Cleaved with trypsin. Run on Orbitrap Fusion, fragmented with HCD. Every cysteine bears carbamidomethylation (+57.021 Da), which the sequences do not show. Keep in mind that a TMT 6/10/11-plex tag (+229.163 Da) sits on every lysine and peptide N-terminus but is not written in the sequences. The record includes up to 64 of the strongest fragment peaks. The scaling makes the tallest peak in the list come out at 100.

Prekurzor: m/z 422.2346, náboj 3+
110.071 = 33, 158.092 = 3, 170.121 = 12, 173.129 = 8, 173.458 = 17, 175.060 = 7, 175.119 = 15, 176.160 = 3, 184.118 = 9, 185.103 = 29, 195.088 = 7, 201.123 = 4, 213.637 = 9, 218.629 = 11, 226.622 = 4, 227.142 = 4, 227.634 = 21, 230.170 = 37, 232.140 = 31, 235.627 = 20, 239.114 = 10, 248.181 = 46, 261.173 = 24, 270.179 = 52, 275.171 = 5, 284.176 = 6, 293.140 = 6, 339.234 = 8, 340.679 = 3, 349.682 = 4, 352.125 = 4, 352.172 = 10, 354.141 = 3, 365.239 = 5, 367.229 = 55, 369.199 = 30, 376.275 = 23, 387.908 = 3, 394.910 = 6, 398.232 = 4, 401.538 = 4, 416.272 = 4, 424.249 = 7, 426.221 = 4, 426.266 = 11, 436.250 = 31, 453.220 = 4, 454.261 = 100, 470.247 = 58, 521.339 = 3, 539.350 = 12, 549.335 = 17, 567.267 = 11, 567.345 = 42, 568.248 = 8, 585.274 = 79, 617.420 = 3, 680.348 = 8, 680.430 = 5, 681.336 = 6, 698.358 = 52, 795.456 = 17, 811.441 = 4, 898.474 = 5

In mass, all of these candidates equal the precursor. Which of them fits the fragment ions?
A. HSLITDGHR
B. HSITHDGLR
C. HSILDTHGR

Answer: C
Matched b and y ions by option: 16 for A, 11 for B and 21 for C.

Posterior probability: 90%
Labelled peaks:
454.26: b(2)
585.27: y(5)
470.25: y(4)
367.23: b(1)
698.36: y(6)
567.35: b(3)
230.17: tag ion
110.07: imm. H
436.25: b(2)-H2O
232.14: y(2)
369.20: y(3)
185.10: y(3)^2
227.63: b(2)^2
235.63: y(4)^2
795.46: b(5)
549.34: b(3)-H2O
175.12: y(1)
539.35: a(3)
426.27: a(2)
567.27: y(5)-H2O
218.63: b(2)-H2O^2
239.11: int TH
352.17: y(3)-NH3
184.12: b(1)^2
568.25: y(5)-NH3
173.13: int SI-CO
339.23: a(1)
680.35: y(6)-H2O
195.09: int HG
681.34: y(6)-NH3
293.14: y(5)^2
284.18: b(3)^2
680.43: b(4)
898.47: y(8)
275.17: b(3)-H2O^2
811.44: y(7)
349.68: y(6)^2
453.22: y(4)-NH3
398.23: b(5)^2
201.12: int SI
226.62: y(4)-H2O^2
354.14: int DTH
340.68: y(6)-H2O^2
158.09: y(1)-NH3